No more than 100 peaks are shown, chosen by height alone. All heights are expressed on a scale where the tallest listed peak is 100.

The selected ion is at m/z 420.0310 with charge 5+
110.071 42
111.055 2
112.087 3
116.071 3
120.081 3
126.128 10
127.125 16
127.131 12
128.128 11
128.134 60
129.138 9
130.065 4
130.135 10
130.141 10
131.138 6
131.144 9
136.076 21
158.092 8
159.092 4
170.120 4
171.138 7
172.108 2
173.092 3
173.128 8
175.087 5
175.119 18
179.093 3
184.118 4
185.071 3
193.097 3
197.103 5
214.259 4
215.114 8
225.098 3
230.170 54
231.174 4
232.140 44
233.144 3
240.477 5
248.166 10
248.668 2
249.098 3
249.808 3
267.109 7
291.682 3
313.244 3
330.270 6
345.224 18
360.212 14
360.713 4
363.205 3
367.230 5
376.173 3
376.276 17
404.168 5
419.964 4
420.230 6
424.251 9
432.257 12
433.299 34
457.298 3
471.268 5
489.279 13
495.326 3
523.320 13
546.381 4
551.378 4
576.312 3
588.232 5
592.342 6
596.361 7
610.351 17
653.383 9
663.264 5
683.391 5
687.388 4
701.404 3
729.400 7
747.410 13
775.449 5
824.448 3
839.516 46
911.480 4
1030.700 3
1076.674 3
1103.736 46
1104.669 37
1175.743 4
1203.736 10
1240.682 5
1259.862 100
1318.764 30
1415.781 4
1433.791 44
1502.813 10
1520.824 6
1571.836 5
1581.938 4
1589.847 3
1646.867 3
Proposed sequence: (+229.16)-HGVSHK(+229.16)VDDSSGSIGR
Conf.: very strong
Modified residues: a TMT 6/10/11-plex tag on the N-terminus and a TMT 6/10/11-plex tag on K6
Elemental formula: C82[13C]8H148N26[15N]2O29
Calculated mass: 2095.1176 Da
Bond coverage: 15 of 15
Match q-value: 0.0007
Order not fixed by the main ion series: none
Explained peaks: y1 = 175.119; y2 = 232.140; y3 = 345.224; y4 = 432.257; y5 = 489.279; y6 = 576.312; b1 = 367.230; b1++ = 184.118; b2 = 424.251; b3 = 523.320; b4 = 610.351; b5 = 747.410; b5+++ = 249.808; b6 = 1104.669; b7 = 1203.736; b8 = 1318.764; b9 = 1433.791; b10 = 1520.824; y1-NH3 = 158.092; y2-NH3 = 215.114; y5-H2O = 471.268; b4-H2O = 592.342; b5-H2O = 729.400; b9-H2O = 1415.781; b10-H2O = 1502.813; b11-H2O = 1589.847; b12-H2O = 1646.867; a3 = 495.326; a6 = 1076.674; a7 = 1175.743; int SH-CO = 197.103; int SH = 225.098; int K(+229.16)VDD = 687.388; H immonium = 110.071; R-NH3 immonium = 112.087; intact tag = 230.170; tag reporter = 126.128; tag reporter = 127.125; tag reporter = 127.131; tag reporter = 128.128; tag reporter = 128.134; tag reporter = 129.138; tag reporter = 130.135; tag reporter = 130.141; tag reporter = 131.138; tag reporter = 131.144; intact tag isotope = 231.174; y2 isotope = 233.144

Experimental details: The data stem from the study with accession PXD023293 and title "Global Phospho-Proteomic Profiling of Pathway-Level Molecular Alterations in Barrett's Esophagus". Derived from Homo sapiens. Experimental condition: material: esophageal biopsy; multiplexed: Barrett's esophagus, paired adjacent normal and non-Barrett's control biopsies. Proteolysis: trypsin. The instrument in this experiment was Q Exactive HF-X. Where isotope peaks gave a fragment's charge, it was converted to its singly charged m/z.